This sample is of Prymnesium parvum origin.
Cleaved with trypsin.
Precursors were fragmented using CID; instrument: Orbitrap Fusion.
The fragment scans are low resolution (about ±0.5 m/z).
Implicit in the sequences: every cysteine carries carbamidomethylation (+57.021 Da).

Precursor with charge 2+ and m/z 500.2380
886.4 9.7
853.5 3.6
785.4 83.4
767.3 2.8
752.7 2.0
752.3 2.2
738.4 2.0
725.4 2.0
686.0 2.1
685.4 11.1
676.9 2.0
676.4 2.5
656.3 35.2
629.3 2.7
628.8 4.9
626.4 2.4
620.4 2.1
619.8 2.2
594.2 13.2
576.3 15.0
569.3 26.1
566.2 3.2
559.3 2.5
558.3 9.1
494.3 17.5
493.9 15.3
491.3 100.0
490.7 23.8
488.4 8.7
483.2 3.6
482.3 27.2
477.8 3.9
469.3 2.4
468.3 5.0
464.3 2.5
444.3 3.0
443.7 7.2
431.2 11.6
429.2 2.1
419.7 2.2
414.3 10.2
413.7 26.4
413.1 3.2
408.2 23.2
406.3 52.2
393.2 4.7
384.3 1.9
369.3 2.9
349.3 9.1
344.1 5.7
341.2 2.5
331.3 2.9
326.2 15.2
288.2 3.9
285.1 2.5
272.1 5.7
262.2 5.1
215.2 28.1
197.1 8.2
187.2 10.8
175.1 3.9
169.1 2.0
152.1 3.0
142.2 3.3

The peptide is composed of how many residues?
Peptide length = 9 residues.

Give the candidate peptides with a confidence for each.
LTESYGSSR
Reliability: 99%

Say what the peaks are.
{"y1": 175.1, "a2": 187.2, "b2-H2O": 197.1, "b2": 215.2, "y2": 262.2, "b3-H2O": 326.2, "y3-H2O": 331.3, "b3": 344.1, "y3": 349.3, "y7++": 393.2, "y4": 406.3, "b4-H2O": 413.1, "b4": 431.2, "y8++": 443.7, "precursor-H2O++": 491.3, "y5": 569.3, "b5-H2O": 576.3, "b5": 594.2, "y6": 656.3, "b7": 738.4, "y7-H2O": 767.3, "y7": 785.4, "y8": 886.4}

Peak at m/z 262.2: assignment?
m/z 262.2: y2, the last 2 residues (SR), charge 1+.

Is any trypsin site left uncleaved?
None were missed.